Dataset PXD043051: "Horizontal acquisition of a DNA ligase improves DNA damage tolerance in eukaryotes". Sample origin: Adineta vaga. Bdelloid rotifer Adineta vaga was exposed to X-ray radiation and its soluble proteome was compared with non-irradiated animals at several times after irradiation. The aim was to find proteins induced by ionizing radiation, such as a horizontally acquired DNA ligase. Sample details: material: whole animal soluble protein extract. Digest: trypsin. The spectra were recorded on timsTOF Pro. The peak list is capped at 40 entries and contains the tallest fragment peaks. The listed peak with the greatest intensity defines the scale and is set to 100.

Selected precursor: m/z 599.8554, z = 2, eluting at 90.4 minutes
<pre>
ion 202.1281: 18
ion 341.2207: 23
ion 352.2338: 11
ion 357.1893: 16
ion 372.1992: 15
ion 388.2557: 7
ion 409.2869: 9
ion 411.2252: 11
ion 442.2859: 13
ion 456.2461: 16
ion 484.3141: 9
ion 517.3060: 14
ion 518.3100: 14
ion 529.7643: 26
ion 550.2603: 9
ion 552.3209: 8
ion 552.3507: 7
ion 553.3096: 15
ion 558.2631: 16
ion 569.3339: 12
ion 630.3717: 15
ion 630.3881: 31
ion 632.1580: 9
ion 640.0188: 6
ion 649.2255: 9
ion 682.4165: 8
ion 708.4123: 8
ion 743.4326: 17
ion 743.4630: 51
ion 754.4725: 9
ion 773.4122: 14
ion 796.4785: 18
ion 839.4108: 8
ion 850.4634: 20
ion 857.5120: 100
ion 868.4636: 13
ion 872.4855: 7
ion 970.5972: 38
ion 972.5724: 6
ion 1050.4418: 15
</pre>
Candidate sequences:
#1 DLLNIIEQIK	99%
Formula: C54H95N13O17 | Calculated monoisotopic mass: 1197.6969 Da | Explained intensity: 45% | Residues whose order the peaks leave open: D1-L2, Q8-K10
What each peak is: {"int LLN": 341.2207, "y3": 388.2557, "b4": 456.2461, "y4": 517.3060, "b5": 569.3339, "y5": 630.3881, "b6": 682.4165, "y6": 743.4630, "y7": 857.5120, "y8": 970.5972}